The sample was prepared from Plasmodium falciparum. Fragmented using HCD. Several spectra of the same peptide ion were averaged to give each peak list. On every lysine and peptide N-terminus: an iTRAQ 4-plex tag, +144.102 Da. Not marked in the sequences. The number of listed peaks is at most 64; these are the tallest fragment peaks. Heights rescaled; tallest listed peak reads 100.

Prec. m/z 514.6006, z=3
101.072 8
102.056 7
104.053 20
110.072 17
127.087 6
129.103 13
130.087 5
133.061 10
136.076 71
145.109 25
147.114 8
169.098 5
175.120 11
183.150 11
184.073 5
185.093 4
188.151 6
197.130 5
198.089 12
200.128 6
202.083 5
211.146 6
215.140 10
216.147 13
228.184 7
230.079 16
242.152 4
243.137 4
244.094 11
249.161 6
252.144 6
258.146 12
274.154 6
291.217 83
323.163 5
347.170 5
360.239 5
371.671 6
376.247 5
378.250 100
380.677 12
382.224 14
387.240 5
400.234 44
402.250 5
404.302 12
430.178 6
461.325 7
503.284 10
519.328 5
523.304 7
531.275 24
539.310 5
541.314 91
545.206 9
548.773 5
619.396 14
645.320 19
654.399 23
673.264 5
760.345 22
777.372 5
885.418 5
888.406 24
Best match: APSMNDQLYSK (confidence 0.99)
PTMs: only the fixed ones; Elemental formula: C61[13C]6H108N16[15N]2O21S; Calculated mass: 1540.7799 Da; Share of listed intensity explained: 71%; Stretches of unproven order: P2-S3
Assigned peaks: 291.217 = y1 +K, 378.250 = y2 +S, 541.314 = y3 +Y, 654.399 = y4 +L, 216.147 = b1 +A, 400.234 = b3 +PS, 531.275 = b4 +M, 645.320 = b5 +N, 760.345 = b6 +D, 888.406 = b7 +Q, 360.239 = y2-H2O, 523.304 = y3-H2O, 382.224 = b3-H2O, 188.151 = a1, 503.284 = a4, 185.093 = int PS, 202.083 = int ND-CO, 230.079 = int ND, 242.152 = int QL, 244.094 = int DQ, 430.178 = int PSMN, 545.206 = int PSMND, 673.264 = int PSMNDQ, 101.072 = imm. Q, 104.053 = imm. M, 136.076 = imm. Y, 145.109 = intact tag